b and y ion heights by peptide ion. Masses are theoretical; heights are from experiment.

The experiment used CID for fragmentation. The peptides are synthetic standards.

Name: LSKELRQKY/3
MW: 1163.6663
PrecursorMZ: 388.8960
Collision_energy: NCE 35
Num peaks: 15
155.592 10 y2++
165.113 40 b3++
182.081 90 y1+
201.123 50 b2+
310.176 20 y2+
329.218 40 b3+
354.214 609 y5++
364.227 10 b6++
418.735 60 y6++
428.256 20 b7++
458.261 190 b4+
482.782 549 y7++
492.303 170 b8++
526.298 999 y8++
836.462 20 y6+

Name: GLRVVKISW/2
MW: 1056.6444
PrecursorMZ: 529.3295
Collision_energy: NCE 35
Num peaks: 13
205.097 809 y1+
292.129 856 y2+
327.214 143 b3+
383.769 333 b7++
405.213 95 y3+
426.282 285 b4+
427.285 523 b8++
500.819 95 y8++
632.377 143 y5+
653.446 619 b6+
731.445 95 y6+
766.530 999 b7+
853.562 190 b8+

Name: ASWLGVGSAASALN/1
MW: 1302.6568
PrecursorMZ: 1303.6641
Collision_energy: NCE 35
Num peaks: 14
614.330 26 b6+
633.320 26 y7+
671.351 13 b7+
690.342 143 y8+
758.383 52 b8+
789.410 65 y9+
829.420 130 b9+
846.432 208 y10+
900.457 234 b10+
959.516 130 y11+
987.489 143 b11+
1058.526 428 b12+
1145.595 195 y12+
1171.611 999 b13+

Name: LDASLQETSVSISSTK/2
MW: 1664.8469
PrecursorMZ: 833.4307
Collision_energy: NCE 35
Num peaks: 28
248.160 20 y2+
335.193 170 y3+
387.187 10 b4+
422.225 270 y4+
500.271 30 b5+
519.769 10 y10++
535.309 180 y5+
583.799 140 y11++
622.341 999 y6+
628.330 90 b6+
640.341 50 y12++
683.857 10 y13++
721.409 330 y7+
757.373 120 b7+
776.889 30 y15++
808.441 450 y8+
858.420 100 b8+
909.489 509 y9+
945.452 80 b9+
1038.531 519 y10+
1044.521 230 b10+
1131.553 70 b11+
1166.590 50 y11+
1244.637 60 b12+
1279.674 20 y12+
1331.669 250 b13+
1418.701 20 b14+
1519.749 30 b15+

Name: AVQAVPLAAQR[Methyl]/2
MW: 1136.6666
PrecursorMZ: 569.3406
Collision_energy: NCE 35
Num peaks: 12
299.171 30 b3+
317.193 10 y2+
370.208 120 b4+
388.230 20 y3+
459.267 10 y4+
469.277 739 b5+
484.288 120 y9++
669.404 999 y6+
750.451 20 b8+
768.473 50 y7+
821.488 10 b9+
839.510 50 y8+

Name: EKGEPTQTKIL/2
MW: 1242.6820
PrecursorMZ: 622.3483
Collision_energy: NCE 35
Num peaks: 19
245.186 166 y2+
258.145 111 b2+
315.166 111 b3+
373.281 166 y3+
444.209 278 b4+
465.269 111 y8++
474.329 222 y4+
493.779 55 y9++
500.259 111 b9++
541.262 111 b5+
556.801 999 b10++
557.827 444 y10++
602.387 222 y5+
642.309 166 b6+
770.368 111 b7+
800.488 888 y7+
871.416 111 b8+
986.552 333 y9+
999.511 278 b9+